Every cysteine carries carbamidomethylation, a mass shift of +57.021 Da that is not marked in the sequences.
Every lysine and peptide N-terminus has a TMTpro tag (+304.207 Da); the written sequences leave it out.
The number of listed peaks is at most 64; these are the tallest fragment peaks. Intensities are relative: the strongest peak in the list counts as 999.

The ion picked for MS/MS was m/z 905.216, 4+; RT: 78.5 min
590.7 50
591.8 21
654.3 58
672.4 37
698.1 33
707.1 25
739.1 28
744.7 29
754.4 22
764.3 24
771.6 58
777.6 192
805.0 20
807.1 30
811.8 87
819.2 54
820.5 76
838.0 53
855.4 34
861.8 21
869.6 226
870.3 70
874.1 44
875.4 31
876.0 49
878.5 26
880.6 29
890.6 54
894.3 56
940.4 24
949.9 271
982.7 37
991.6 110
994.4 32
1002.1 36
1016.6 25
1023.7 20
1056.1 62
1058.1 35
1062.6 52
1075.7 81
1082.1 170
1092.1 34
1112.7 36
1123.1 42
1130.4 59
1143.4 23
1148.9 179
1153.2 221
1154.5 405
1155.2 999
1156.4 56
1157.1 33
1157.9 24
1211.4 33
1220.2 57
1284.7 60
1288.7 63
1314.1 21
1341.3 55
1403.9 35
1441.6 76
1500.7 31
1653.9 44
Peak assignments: y6 at 672.4; y7 +V at 771.6; y11 at 1288.7; y14^2 +RDD at 838.0; y16^2 +FC at 991.6; y17^2 +E at 1056.1; y18^2 +L at 1112.7; y20^2 +QS at 1220.2; y21^2 +E at 1284.7; y22^2 +L at 1341.3; b14^3 at 777.6; b18^3 at 949.9; b24^3 at 1148.9
Top candidate: KLSLEQSLEFCRDDECVEVTPEAVR
Estimated confidence: secure
Could also be: none in contention
Modifications: only the fixed ones
Formula: C142[13C]14H255N37[15N]4O52S2
Monoisotopic mass: 3616.8362 Da
Intensity explained: 24%
Cleavages seen: 11 of 24
Measured neutral mass: 3616.835 Da

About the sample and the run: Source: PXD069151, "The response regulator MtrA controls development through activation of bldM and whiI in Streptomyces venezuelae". The sample was sourced from Streptomyces venezuelae. For digestion, trypsin was used. These are CID spectra acquired on Orbitrap Eclipse. Low-resolution MS/MS; allow 0.5 m/z on fragment masses.